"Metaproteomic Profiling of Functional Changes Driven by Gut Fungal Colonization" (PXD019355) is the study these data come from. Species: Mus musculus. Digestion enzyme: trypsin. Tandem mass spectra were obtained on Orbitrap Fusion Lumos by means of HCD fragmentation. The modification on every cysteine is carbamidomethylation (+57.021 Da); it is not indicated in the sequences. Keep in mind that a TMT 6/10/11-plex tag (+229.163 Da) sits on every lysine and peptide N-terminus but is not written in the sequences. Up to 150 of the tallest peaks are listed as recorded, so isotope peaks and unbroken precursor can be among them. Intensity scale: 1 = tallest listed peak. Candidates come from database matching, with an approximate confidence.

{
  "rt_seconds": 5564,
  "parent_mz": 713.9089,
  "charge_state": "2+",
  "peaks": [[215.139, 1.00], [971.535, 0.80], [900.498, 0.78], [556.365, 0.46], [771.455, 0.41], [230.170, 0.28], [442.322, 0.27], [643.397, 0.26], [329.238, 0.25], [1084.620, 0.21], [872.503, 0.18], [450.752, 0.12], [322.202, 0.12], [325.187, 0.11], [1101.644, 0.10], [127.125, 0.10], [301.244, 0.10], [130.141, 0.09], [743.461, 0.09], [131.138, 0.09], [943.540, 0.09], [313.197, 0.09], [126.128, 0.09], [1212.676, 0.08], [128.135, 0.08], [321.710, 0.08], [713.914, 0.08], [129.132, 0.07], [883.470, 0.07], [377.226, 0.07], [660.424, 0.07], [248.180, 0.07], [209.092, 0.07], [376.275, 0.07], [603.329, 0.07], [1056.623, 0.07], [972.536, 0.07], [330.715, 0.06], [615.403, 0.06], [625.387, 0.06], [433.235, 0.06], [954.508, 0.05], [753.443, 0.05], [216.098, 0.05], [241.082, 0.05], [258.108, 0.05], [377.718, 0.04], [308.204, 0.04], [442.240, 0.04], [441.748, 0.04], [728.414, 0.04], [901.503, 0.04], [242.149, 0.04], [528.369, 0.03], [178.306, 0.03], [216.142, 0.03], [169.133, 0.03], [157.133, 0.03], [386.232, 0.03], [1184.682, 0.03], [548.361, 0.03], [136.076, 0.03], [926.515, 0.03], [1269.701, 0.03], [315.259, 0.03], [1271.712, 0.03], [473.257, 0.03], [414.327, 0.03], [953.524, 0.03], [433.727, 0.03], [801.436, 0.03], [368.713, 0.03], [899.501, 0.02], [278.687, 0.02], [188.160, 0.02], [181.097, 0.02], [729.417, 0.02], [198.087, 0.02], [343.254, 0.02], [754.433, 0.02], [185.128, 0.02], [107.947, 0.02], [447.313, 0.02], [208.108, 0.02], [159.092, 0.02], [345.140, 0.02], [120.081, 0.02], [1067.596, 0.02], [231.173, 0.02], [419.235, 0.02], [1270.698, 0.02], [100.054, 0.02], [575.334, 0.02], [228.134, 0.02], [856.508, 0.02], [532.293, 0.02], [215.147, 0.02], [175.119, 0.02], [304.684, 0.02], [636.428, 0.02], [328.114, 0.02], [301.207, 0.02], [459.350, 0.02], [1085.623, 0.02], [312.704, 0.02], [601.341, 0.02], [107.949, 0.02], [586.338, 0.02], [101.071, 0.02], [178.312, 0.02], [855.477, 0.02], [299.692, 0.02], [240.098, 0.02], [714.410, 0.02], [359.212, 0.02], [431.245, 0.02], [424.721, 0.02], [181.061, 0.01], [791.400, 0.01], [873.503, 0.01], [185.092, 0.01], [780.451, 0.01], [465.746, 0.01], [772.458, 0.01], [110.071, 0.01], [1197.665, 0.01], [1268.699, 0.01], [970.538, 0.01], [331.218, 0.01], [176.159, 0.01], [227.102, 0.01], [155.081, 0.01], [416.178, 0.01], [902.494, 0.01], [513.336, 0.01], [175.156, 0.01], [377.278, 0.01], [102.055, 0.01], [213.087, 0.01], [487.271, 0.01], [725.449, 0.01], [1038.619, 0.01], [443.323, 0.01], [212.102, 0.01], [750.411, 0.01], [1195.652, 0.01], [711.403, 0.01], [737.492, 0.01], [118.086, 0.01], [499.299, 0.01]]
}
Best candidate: VLNSQEALQPV
Certainty: 99%
Modified residues: only the fixed ones
Precursor mass error: +0.1 ppm
Explained intensity: 72%
Bonds covered: 10 of 10
From protein: Amine oxidase [flavin-containing] B (Maob, Q8BW75)
Organism: Mus musculus
Precursor neutral mass: 1425.803 Da
Peptide ends: one end was not made by the enzyme
Order not shown by the fragments: none
Fragment assignments: 101.07 (immonium Q) | 102.06 (immonium E) | 118.09 (y1) | 126.13 (reporter) | 127.13 (reporter) | 128.14 (reporter) | 129.13 (reporter) | 130.14 (reporter) | 131.14 (reporter) | 157.13 (AL-28 internal) | 185.13 (AL internal) | 198.09 (SQ-18 internal) | 215.14 (y2) | 216.10 (SQ internal) | 216.14 (y2 isotope) | 228.13 (LN internal) | 230.17 (tag ion) | 231.17 (tag ion isotope) | 240.10 (QE-18 internal) | 242.15 (LQ internal) | 258.11 (QE internal) | 301.24 (a1) | 325.19 (y3-18) | 329.24 (b1) | 345.14 (SQE internal) | 414.33 (a2) | 416.18 (SQEA internal) | 442.32 (b2) | 443.32 (b2 isotope) | 528.37 (a3) | 556.37 (b3) | 615.40 (a4) | 625.39 (b4-18) | 643.40 (b4) | 743.46 (a5) | 753.44 (b5-18) | 754.43 (b5-17) | 771.46 (b5) | 772.46 (b5 isotope) | 872.50 (a6) | 873.50 (a6 isotope) | 883.47 (b6-17) | 900.50 (b6) | 901.50 (b6 isotope) | 943.54 (a7) | 953.52 (b7-18) | 954.51 (b7-17) | 971.54 (b7) | 972.54 (b7 isotope) | 1056.62 (a8) | 1067.60 (b8-17) | 1084.62 (b8) | 1085.62 (b8 isotope) | 1184.68 (a9) | 1195.65 (b9-17) | 1212.68 (b9)